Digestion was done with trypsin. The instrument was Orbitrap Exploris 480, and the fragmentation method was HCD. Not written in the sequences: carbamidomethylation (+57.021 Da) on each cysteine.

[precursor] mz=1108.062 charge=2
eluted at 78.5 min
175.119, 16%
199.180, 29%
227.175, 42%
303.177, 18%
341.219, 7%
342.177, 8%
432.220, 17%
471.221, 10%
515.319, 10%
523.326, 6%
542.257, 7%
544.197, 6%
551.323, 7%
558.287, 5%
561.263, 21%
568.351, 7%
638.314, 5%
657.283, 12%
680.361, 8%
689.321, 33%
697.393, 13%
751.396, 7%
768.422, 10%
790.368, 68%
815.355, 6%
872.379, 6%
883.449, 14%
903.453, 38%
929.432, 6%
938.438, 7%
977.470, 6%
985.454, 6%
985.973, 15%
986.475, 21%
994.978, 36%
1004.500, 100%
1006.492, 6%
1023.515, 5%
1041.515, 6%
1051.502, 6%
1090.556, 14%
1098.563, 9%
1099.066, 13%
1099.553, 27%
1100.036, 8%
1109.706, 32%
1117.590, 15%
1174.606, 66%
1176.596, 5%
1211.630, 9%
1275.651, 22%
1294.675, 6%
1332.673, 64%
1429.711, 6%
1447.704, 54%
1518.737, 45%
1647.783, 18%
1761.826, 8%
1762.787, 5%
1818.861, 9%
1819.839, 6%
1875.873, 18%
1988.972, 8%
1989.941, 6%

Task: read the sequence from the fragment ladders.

From precursor m/z 1108.062 and charge 2+, the neutral mass comes to 2214.109 Da.

Here is the y series, read from the C-terminus and starting from water plus a proton (19.018):
y1 175.119: +156.101 = R
y2 303.177: +128.058 = Q
y3 432.220: +129.043 = E
y4 561.263: +129.043 = E
y5 689.321: +128.058 = Q
y6 790.368: +101.047 = T
y7 903.453: +113.085 = L/I
y8 1004.500: +101.047 = T
y9 1117.590: +113.090 = L/I
y10 1174.606: +57.016 = G
y11 1275.651: +101.045 = T
y12 1332.673: +57.022 = G
y13 1447.704: +115.031 = D
y14 1518.737: +71.033 = A
y15 1647.783: +129.046 = E
y16 1761.826: +114.043 = N
y17 1818.861: +57.035 = G
y18 1875.873: +57.012 = G
y19 1988.972: +113.099 = L/I
The last y ion falls 226.14 short of MH+, which corresponds to a stretch that the mass alone does not identify

b series, reading in from the N-terminus, initial value a proton (1.007):
b2 227.175: +226.168 = possibly L/I + L/I
b? 568.351: +341.176 = a stretch that the mass alone does not identify
b? 697.393: +129.042 = E
b? 768.422: +71.029 = A
b? 883.449: +115.027 = D
b? 1041.515: +158.066 = possibly A + S, or G + T (order not shown)
b? 1211.630: +170.115 = possibly A + V, or G + L/I (order not shown)

So far the sequence reads [226.168 Da]LGGNEADGTGLTLTQEEQR, with masses in place of the unread parts. Each L may be isoleucine.

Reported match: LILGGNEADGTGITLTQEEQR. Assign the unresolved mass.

226.168 = LI (calculated 226.168)
The whole peptide comes to 2214.113 Da, against 2214.109 measured.

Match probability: 99%
Peak labels:
1004.500: y8
790.368: y6
1174.606: y10
1332.673: y12
1447.704: y13
1518.737: y14
227.175: b2
903.453: y7
994.978: y19^2
689.321: y5
199.180: a2
1099.553: prec-17^2
1275.651: y11
561.263: y4
986.475: y19-18^2 13C
303.177: y2
1875.873: y18
1647.783: y15
432.220: y3
175.119: y1
1117.590: y9
985.973: y19-18^2
883.449: b9
1099.066: prec-18^2
697.393: b7
768.422: b8
1211.630: b13
1818.861: y17
1761.826: y16
342.177: int(LGGN)
1988.972: y19
680.361: b7-17
568.351: b6
341.219: int(ILGG)
938.438: y18^2
551.323: b6-17
751.396: b8-17
1041.515: b11
1294.675: b14-18
929.432: y18-18^2
1023.515: b11-18